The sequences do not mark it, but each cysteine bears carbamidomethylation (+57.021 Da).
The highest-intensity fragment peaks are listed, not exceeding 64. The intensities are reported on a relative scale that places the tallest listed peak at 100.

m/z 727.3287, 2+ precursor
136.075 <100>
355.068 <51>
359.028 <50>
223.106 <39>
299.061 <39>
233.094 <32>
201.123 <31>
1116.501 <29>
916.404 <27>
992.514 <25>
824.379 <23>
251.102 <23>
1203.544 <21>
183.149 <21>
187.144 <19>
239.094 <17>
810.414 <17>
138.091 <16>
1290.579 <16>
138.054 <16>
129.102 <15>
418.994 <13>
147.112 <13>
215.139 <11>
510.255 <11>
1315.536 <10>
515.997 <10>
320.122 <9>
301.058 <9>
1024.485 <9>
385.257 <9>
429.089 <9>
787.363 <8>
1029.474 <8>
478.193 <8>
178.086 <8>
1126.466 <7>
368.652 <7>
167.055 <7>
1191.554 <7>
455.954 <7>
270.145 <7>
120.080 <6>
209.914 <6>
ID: YSSSLENYEAYK (0.99)
Formula: C65H92N14O24 | Calculated mass: 1452.6409 Da | Mass error: +1.3 ppm | Share of listed intensity explained: 48% | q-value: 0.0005 | From protein: Phosphoenolpyruvate synthase (SAMN05444388_105134, A0A1M5NUX8) | Protein positions: 22-33 | Measured neutral mass: 1452.643 Da | Order taken from the database: N7-Y8, E9-Y11
Ions assigned: 129.102 y1-H2O, 136.075 Y immonium, 147.112 y1, 201.123 internal SL, 223.106 a2, 233.094 b2-H2O, 251.102 b2, 320.122 b3-H2O, 478.193 internal NYEA, 510.255 y4, 787.363 y6, 916.404 y7, 1029.474 y8, 1116.501 y9, 1126.466 b10-H2O, 1203.544 y10, 1290.579 y11

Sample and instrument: Taxon: Flavobacterium johnsoniae. Experimental condition: strain: CJ1827 (streptomycin-resistant derivative of ATCC 17061); material: cell lysate; medium: Casitone Yeast Extract (CYE); extract: anti-GFP co-immunoprecipitation after DSSO cross-linking. Protease used: trypsin. Instrument: Q Exactive Plus. Processing: isotope clusters collapsed and converted to charge 1; other peaks left as measured.